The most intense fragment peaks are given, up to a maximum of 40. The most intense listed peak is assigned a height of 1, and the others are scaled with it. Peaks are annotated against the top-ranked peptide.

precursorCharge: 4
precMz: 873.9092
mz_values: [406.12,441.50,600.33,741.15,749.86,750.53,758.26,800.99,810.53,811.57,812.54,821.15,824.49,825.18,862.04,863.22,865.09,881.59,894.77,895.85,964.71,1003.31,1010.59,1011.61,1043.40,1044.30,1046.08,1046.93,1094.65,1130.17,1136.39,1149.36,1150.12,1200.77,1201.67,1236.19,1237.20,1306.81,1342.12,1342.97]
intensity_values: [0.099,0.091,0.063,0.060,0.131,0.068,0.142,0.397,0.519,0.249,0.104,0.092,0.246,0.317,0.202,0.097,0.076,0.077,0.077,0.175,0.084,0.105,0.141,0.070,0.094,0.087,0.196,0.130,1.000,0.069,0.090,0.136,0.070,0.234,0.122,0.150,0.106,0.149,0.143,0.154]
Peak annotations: y_5 (600.33), y_7 (810.53), y_8 (881.59), y_8^2+ (441.50), y_9 (1010.59), y_18^2+ (1094.65), b_20^2+ (1149.36), b_22^2+ (1306.81), b_23^2+ (1342.12), b_27^3+ (1046.08), y_7 iso1 (811.57), y_9 iso1 (1011.61)
Best candidate: LVPDPDAEKPKDWDEEMDGEWEAPLIENPK, high, 90%
Mods: none
Monoisotopic mass: 3491.6079 Da
Precursor mass error: -0.1 ppm
Share of listed intensity explained: 43%
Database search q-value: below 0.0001
Order not shown by the fragments: L1-D12, W13-E20, P24-L25, I26-E27, N28-K30

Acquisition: Sample origin: Magallana gigas. Sample details: material: gill mitochondria; extract: phosphoprotein-enriched mitochondrial proteins. Protease used: trypsin. Fragment m/z values are accurate only to about 0.5.